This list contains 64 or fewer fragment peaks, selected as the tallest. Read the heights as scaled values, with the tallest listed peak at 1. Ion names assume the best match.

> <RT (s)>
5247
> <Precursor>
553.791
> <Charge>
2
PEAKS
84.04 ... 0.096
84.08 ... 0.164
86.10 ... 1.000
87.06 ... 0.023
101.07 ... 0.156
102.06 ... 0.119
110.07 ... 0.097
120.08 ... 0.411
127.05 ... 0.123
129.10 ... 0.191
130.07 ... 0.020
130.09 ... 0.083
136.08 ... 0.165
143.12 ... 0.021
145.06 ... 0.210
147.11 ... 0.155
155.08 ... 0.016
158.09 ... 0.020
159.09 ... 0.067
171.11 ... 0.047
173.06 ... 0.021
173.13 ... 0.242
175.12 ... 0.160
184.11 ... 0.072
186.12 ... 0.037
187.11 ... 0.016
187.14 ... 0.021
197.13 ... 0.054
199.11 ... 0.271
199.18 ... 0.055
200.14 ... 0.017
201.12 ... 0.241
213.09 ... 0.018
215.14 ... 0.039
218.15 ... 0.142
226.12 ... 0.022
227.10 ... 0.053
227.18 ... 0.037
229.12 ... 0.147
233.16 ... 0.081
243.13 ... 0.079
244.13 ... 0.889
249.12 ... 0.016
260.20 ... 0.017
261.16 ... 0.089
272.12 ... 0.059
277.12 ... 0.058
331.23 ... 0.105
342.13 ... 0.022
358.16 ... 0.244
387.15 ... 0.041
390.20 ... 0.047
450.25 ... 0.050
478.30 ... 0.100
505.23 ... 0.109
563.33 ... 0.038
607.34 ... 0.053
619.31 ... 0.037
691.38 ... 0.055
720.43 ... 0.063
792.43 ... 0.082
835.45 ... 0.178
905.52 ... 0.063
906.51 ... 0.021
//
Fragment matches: 84.04 E-H2O immonium, 84.08 K-NH3 immonium, 86.10 L/I immonium, 102.06 E immonium, 120.08 F immonium, 129.10 y1-H2O, 130.09 y1-NH3, 145.06 a1, 147.11 y1, 173.06 b1, 200.14 y2-H2O, 201.12 y2-NH3, 215.14 internal LE-CO, 218.15 y2, 229.12 internal DL, 233.16 internal FL-CO, 243.13 internal LE, 244.13 a2, 249.12 internal EF-CO, 261.16 internal FL, 272.12 b2, 277.12 internal EF, 331.23 y3, 358.16 internal DLE, 387.15 b3, 390.20 internal LEF, 478.30 y4, 505.23 internal DLEF, 607.34 y5, 720.43 y6, 835.45 y7
Proposed peptide: (+57.02)-DVDLEFLAK 90%
Molecular formula: C50H79N11O17 | Protein match: Transitional endoplasmic reticulum ATPase (VCP, P55072) | Taxon: Homo sapiens | Order not fixed by the main ion series: none

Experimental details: Sample organism: Homo sapiens. The proteins underwent trypsin digestion. Data were collected with HCD fragmentation on Q Exactive.